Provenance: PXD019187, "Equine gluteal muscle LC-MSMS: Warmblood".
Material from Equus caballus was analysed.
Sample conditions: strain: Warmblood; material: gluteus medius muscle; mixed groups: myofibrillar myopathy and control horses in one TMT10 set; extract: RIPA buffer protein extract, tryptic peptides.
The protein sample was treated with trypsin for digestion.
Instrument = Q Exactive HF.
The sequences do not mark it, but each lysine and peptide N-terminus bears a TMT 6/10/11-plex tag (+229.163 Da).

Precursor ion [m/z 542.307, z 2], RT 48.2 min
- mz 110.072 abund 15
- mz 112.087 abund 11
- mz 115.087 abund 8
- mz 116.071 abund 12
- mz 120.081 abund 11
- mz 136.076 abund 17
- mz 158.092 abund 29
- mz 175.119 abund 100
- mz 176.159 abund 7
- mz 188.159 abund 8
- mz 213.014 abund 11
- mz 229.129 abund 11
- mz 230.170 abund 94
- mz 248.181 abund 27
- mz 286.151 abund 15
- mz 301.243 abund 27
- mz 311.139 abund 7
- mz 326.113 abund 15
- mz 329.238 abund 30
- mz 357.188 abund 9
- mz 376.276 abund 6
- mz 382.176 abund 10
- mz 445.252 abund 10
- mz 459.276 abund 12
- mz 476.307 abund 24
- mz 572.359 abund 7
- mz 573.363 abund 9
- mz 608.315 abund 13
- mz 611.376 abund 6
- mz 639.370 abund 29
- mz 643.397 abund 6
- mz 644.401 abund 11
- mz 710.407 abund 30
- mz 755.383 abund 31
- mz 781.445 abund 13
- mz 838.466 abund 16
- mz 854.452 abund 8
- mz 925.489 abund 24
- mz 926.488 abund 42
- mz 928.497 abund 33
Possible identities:
  VFYAAGAR 99%
Modified residues: only the fixed ones
Calculated monoisotopic mass: 1082.6076 Da
Matched intensity: 67%
Bond coverage: 7 of 7
Protein: Dehydrogenase/reductase SDR family member 7B (DHRS7B, A0A9L0SWW1)
Protein positions: 174-181
Protein's organism: Equus caballus
Measured neutral mass: 1082.599 Da
Residues whose order the peaks leave open: none
Assignments:
- y1+, 175.12
- y5+, 445.25
- y6+, 608.32
- y7+, 755.38
- b1+, 329.24
- b2+, 476.31
- b3+, 639.37
- b4+, 710.41
- b5+, 781.45
- b6+, 838.47
- y1-NH3+, 158.09
- y2-NH3+, 229.13
- y3-NH3+, 286.15
- y4-NH3+, 357.19
- a1+, 301.24
- a3+, 611.38
- internal FY, 311.14
- internal FYA, 382.18
- Imm-R-NH3, 112.09
- Imm-F, 120.08
- Imm-Y, 136.08
- intact tag, 230.17